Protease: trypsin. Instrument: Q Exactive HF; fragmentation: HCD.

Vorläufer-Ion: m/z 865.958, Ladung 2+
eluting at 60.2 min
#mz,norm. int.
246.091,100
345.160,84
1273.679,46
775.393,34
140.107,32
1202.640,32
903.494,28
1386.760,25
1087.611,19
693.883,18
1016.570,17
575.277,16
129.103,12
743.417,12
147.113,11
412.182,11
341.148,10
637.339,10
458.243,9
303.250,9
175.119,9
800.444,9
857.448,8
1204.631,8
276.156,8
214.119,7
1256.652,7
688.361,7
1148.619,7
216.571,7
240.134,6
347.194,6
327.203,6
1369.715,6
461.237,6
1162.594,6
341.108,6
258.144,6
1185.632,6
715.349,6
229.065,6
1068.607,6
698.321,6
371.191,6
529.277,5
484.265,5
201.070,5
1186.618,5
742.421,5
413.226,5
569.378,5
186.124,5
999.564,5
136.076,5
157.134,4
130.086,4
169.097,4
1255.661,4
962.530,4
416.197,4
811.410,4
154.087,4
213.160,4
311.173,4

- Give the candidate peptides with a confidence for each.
  MNVLADALKSINNAEK, probability 99%

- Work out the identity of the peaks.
  y1-H2O+	129.103
y1-NH3+	130.086
y1+	147.113
internal NV-CO	186.124
internal VL	213.160
internal NV	214.119
b2-NH3+	229.065
b2+	246.091
y2-H2O+	258.144
y2+	276.156
internal NVL	327.203
b3+	345.160
y3+	347.194
internal LADA	371.191
b4+	458.243
y4+	461.237
b5+	529.277
y5+	575.277
y12++	637.339
y6+	688.361
y13++	693.883
b7-NH3+	698.321
b7+	715.349
y14++	743.417
y7+	775.393
y15++	800.444
b8-NH3+	811.410
parent-NH3++	857.448
y8+	903.494
y9+	1016.570
y10+	1087.611
y11+	1202.640
y12-H2O+	1255.661
y12-NH3+	1256.652
y12+	1273.679
y13-NH3+	1369.715
y13+	1386.760

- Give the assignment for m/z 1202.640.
  The m/z 1202.640 peak is y11+, meaning the last 11 residues (DALKSINNAEK), charge 1+.

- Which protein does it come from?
  Small ribosomal subunit protein uS8 (RPS15A, P62244), residues 4 to 19.

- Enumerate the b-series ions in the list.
  b2, b3, b4, b5 and b7.